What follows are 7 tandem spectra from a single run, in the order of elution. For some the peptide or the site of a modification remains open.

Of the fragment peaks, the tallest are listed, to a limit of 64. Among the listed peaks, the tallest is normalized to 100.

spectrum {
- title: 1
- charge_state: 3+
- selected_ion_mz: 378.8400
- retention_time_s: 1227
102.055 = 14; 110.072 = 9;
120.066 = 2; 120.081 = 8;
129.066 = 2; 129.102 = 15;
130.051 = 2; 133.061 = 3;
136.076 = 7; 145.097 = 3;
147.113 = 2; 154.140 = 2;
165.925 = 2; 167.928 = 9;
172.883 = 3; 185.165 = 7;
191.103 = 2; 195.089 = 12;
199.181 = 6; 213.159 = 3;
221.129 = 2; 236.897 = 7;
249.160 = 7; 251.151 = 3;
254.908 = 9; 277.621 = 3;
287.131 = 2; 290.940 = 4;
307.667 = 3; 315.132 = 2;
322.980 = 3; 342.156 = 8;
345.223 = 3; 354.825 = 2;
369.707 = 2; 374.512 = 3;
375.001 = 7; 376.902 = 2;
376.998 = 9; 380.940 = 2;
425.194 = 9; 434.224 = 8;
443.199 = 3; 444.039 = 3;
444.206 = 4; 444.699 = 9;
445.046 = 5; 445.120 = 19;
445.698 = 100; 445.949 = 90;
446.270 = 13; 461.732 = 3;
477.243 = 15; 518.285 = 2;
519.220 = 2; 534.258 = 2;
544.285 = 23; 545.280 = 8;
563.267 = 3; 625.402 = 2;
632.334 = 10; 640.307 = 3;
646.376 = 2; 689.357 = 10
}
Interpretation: GHFTEEDKAT (confidence 90%)
Fragment ions:
102.055: y1-H2O
110.072: immonium H
120.066: y1
120.081: immonium F
191.103: y2
195.089: b2
277.621: b5-H2O++
342.156: b3
425.194: b4-H2O
434.224: y4
443.199: b4
563.267: y5

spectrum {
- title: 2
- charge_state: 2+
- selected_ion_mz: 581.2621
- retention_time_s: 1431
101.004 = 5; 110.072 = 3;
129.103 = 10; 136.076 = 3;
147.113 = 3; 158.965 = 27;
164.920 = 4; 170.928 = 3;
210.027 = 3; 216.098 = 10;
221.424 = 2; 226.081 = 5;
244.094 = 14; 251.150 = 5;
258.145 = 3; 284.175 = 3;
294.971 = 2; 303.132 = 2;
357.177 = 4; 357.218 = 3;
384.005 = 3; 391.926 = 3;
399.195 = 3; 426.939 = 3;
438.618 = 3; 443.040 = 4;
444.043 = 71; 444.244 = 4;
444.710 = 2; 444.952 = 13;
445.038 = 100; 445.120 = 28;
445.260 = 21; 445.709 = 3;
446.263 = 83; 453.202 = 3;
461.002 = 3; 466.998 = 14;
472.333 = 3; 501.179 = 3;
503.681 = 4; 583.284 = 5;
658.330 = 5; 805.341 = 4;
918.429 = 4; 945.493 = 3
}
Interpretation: NEINYEDHK (confidence 70%)
Fragment ions:
110.072: immonium H
129.103: y1-H2O
136.076: immonium Y
147.113: y1
216.098: a2
226.081: b2-H2O
244.094: b2
284.175: y2
357.177: b3
399.195: y3
453.202: b4-H2O
805.341: y6
918.429: y7

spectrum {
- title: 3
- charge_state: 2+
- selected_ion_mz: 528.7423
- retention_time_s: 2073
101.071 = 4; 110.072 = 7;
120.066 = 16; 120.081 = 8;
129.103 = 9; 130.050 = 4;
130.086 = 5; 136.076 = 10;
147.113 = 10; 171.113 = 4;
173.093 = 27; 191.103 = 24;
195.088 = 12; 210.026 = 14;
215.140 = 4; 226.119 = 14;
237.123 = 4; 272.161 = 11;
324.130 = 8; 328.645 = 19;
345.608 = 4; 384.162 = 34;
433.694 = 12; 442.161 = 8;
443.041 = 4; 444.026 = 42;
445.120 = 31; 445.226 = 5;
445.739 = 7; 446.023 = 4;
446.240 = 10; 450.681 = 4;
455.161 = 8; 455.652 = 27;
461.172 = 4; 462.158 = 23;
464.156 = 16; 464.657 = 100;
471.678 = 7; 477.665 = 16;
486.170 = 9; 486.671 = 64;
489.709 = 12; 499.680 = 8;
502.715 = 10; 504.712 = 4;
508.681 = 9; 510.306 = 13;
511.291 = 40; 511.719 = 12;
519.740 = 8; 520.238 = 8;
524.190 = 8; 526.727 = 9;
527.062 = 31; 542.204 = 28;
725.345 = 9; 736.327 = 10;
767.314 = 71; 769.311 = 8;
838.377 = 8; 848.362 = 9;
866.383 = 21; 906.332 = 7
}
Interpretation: GHEMSPQVAT (confidence 99%)
Fragment ions:
101.071: immonium Q
110.072: immonium H
120.066: y1
173.093: y2-H2O
191.103: y2
195.088: b2
272.161: y3-H2O
324.130: b3
384.162: b7++
433.694: b8++
519.740: prec-H2O++
520.238: prec-H2O++ M+1
524.190: b5-H2O
542.204: b5
767.314: b7
866.383: b8

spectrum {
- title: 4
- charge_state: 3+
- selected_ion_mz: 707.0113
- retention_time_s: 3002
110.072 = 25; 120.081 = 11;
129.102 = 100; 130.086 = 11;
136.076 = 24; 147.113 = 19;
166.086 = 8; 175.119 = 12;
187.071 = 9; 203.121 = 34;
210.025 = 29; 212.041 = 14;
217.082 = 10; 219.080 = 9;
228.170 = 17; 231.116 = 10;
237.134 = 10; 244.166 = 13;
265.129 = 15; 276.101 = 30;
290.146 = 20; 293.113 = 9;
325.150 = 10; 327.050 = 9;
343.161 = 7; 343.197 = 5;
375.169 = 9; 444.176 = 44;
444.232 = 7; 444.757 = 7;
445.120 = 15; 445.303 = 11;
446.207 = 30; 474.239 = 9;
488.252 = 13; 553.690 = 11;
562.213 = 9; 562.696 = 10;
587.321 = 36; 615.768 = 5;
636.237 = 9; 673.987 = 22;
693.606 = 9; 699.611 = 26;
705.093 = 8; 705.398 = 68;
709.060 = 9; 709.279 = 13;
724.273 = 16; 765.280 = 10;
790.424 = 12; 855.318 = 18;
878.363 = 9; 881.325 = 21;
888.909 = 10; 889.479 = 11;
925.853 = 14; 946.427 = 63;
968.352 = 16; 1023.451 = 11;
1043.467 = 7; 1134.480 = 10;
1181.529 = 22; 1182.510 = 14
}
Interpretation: VKDTEEEDFHVDQVTTVK (confidence 85%)
Fragment ions:
110.072: immonium H
120.081: immonium F
129.102: y1-H2O
130.086: y1-NH3
147.113: y1
228.170: b2
343.161: b6-NH3++
343.197: b3
587.321: y10++
615.768: b10++
673.987: y17+++
790.424: y7
888.909: y15++
946.427: y16++

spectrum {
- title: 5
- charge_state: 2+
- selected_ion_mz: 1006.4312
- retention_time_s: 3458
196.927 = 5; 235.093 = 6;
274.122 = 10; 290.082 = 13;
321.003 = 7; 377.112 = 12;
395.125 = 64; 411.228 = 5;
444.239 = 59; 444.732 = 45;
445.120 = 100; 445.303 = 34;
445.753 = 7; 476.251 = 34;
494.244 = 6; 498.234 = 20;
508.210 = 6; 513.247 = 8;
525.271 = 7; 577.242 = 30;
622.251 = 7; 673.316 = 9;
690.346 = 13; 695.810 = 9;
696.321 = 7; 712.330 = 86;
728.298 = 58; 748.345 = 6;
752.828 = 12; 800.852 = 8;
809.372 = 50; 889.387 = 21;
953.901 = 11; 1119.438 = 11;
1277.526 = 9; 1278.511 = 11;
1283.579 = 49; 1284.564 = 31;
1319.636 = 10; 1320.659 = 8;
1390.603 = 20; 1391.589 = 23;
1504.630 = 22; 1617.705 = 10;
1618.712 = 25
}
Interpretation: GEM(+15.99)SRPGEVC(+57.02)SALNLC(+57.02)ES (confidence 85%)
Fragment ions:
235.093: y2
377.112: y3-H2O
395.125: y3
508.210: y4
577.242: b5
622.251: y5
695.810: b13++
752.828: b14++
800.852: b15-NH3++
809.372: b15++
889.387: b16++
953.901: b17++
1119.438: b10
1277.526: b12
1390.603: b13
1504.630: b14
1617.705: b15

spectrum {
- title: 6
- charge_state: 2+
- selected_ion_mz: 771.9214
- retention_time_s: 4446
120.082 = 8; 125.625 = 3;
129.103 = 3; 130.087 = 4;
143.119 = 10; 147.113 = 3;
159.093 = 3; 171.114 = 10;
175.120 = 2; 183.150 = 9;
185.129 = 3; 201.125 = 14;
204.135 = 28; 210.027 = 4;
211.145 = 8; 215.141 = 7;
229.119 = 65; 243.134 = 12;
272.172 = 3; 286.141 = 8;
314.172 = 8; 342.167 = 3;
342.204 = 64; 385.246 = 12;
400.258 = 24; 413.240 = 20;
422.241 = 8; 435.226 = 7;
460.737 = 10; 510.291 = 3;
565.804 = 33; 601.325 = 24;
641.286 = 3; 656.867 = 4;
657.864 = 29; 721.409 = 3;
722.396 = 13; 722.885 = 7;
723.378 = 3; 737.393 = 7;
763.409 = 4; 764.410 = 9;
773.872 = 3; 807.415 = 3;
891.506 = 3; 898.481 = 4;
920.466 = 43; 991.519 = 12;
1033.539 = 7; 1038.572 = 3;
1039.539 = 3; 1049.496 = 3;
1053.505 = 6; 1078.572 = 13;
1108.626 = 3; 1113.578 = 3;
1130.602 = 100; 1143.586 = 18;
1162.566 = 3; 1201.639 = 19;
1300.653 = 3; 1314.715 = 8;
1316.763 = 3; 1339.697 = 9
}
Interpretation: none found

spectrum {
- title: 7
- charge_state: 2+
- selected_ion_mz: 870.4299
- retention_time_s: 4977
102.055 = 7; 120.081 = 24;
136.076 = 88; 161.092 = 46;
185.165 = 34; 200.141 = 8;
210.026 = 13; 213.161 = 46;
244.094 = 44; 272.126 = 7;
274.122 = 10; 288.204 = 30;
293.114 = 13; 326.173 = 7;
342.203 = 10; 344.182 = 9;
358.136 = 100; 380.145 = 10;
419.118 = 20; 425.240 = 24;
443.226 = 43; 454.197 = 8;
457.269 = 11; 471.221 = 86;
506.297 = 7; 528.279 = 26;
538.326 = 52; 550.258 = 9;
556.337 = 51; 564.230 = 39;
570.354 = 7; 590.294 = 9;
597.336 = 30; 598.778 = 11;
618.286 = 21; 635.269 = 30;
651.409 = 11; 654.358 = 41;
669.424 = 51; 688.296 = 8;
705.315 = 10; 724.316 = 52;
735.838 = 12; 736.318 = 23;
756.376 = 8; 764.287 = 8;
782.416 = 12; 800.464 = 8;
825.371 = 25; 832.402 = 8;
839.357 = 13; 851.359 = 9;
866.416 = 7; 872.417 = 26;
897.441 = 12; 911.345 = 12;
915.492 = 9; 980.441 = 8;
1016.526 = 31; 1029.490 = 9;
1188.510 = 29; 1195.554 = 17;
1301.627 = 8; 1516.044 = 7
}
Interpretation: VIETLLMDTPSSYEAA (confidence 99%)
Fragment ions:
102.055: immonium E
136.076: immonium Y
161.092: y2
185.165: a2
213.161: b2
272.126: y3-H2O
326.173: internal IET-H2O
342.203: b3
344.182: internal IET
380.145: internal SYE
425.240: b4-H2O
457.269: internal IETL
538.326: b5-H2O
556.337: b5
564.230: internal PSSYE
635.269: internal PSSYEA
651.409: b6-H2O
669.424: b6
724.316: y7
800.464: b7
825.371: y8
915.492: b8
1016.526: b9

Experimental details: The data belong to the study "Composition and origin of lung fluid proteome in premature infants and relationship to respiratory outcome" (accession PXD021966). Organism of origin: Homo sapiens. Conditions of this sample: material: tracheal aspirate; clinical group: intubated premature infant with lung injury. Protein digestion was performed with trypsin. The spectra come from Q Exactive, and fragmentation was by HCD.